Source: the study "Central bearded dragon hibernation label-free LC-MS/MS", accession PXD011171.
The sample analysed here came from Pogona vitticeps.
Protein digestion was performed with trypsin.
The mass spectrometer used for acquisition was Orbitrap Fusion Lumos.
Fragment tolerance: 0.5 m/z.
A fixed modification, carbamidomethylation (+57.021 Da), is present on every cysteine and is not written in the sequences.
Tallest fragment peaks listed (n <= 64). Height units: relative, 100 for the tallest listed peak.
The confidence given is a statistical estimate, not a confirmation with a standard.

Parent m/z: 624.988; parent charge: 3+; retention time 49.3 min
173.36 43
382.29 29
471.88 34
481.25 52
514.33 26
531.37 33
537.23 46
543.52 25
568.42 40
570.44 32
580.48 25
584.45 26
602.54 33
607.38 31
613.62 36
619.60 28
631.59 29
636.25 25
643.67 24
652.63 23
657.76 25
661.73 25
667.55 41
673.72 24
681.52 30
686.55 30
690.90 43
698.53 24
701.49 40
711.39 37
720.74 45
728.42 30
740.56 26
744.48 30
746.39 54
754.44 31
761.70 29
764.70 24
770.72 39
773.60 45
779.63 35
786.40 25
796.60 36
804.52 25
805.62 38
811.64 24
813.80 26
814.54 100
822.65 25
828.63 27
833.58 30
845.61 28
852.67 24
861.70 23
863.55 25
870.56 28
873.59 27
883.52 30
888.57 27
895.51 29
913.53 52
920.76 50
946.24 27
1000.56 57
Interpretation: KSKDATNQSVLMHVSLD - very high
Modifications: none; Formula: C78H133N23O28S; Theoretical neutral mass: 1871.9411 Da; Intensity explained: 26%; Protein: Outer mitochondrial transmembrane helix translocase (ATAD1, A0A6J0U831); Taxon: Pogona vitticeps; Measured neutral mass: 1871.942 Da; Order not shown by the fragments: K1-T6, N7-Q8, H13-V14, S15-L16
Assigned peaks: b14^3 = 514.33, y5 = 570.44, b6 = 631.59, b12-18^2 = 643.67, b12^2 = 652.63, y6 = 701.49, b7-17 = 728.42, b14-18^2 = 761.70, b14^2 = 770.72, y7 = 814.54, b16-18^2 = 861.70, b16^2 = 870.56, b8 = 873.59, y8 = 913.53, y9 = 1000.56